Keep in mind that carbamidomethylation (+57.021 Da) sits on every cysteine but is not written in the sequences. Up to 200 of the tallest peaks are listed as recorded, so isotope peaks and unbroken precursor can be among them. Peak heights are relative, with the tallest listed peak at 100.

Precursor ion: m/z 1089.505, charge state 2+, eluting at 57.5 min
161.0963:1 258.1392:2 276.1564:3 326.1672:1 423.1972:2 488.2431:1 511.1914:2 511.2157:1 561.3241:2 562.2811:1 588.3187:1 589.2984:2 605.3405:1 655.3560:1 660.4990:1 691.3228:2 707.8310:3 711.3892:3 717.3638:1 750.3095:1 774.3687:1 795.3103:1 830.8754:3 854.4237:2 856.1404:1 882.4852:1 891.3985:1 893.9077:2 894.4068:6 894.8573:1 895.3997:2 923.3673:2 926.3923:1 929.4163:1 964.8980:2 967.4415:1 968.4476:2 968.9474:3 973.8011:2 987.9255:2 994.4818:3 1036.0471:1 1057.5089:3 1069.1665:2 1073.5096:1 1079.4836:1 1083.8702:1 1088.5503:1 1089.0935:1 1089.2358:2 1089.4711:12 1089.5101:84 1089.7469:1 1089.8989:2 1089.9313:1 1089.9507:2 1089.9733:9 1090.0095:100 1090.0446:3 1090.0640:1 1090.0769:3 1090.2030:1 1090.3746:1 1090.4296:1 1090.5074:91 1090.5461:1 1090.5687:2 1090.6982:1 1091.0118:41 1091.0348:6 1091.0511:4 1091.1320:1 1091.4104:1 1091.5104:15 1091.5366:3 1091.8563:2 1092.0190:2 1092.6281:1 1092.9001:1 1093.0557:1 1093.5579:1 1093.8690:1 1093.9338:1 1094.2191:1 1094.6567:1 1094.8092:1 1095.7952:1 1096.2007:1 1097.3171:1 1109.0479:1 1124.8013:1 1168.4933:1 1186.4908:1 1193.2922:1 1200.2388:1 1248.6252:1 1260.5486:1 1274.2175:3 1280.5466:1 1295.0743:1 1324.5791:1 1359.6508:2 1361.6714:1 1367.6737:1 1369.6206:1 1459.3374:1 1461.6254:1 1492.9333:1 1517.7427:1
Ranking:
1. LMFPVEHGVIEDWMAM[+15.9949]EK (prob. 65%)
2. LMFPVEHGVIEDWM[+15.9949]AMEK (prob. 30%)
Source protein: Actin, cytoplasmic 2 (NEF87_003313, A0ABY6HUK8) | Organism: Candidatus Lokiarchaeum | Observed mass: 2176.995 Da
Ion assignments under the best match: 276.1564 = y2 | 423.1972 = y3 | 926.3923 = y7 | 1168.4933 = y9 | 1324.5791 = y11 | 1461.6254 = y12 | 893.9077 = y15++ | 967.4415 = y16++ | 588.3187 = b5 | 717.3638 = b6 | 854.4237 = b7 | 1367.6737 = b12 | 1057.5089 = parent-CH4SO++ | 1089.5101 = parent++

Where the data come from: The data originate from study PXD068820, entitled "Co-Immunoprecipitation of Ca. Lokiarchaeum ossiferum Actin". The sample analysed here came from Candidatus Lokiarchaeum ossiferum. Conditions of this sample: material: formaldehyde-crosslinked cell lysate; treatment: anti-Lokiactin antibody pull-down; extract: immunoprecipitation, on-bead digest. Peptides were generated by digestion with trypsin. Spectra from timsTOF HT.